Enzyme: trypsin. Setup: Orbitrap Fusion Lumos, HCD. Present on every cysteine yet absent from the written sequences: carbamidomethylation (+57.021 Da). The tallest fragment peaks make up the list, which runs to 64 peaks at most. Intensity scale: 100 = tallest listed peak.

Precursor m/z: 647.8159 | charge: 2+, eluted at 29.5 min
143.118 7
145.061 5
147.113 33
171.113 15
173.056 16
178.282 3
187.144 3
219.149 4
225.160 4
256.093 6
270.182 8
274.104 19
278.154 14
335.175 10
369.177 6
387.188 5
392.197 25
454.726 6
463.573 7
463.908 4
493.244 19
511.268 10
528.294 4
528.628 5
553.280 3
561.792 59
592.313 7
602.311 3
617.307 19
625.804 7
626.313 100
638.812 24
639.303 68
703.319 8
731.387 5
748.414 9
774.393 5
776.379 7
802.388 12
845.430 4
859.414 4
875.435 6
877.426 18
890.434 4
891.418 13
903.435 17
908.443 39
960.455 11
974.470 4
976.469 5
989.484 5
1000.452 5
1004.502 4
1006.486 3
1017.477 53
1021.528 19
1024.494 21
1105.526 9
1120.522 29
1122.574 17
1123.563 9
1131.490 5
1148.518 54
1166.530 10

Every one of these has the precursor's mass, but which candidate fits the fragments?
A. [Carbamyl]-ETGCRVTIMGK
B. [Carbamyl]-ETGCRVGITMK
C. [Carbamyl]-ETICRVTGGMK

[Carbamyl]-ETICRVTGGMK, choice C.

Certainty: 0.90
Interpreted peaks: 145.061 [a1] | 147.113 [y1] | 173.056 [b1] | 256.093 [b2-H2O] | 274.104 [b2] | 278.154 [y2] | 335.175 [y3] | 369.177 [b3-H2O] | 387.188 [b3] | 392.197 [y4] | 454.726 [y8++] | 493.244 [y5] | 511.268 [y9++] | 553.280 [y10-NH3++] | 561.792 [y10++] | 592.313 [y6] | 638.812 [parent-H2O++] | 639.303 [parent-NH3++] | 703.319 [b5] | 731.387 [y7-NH3] | 748.414 [y7] | 774.393 [a6] | 802.388 [b6] | 875.435 [a7] | 890.434 [y8-H2O] | 891.418 [y8-NH3] | 903.435 [b7] | 908.443 [y8] | 960.455 [b8] | 989.484 [a9] | 1000.452 [b9-NH3] | 1004.502 [y9-NH3] | 1017.477 [b9] | 1021.528 [y9] | 1120.522 [a10] | 1122.574 [y10] | 1131.490 [b10-NH3] | 1148.518 [b10]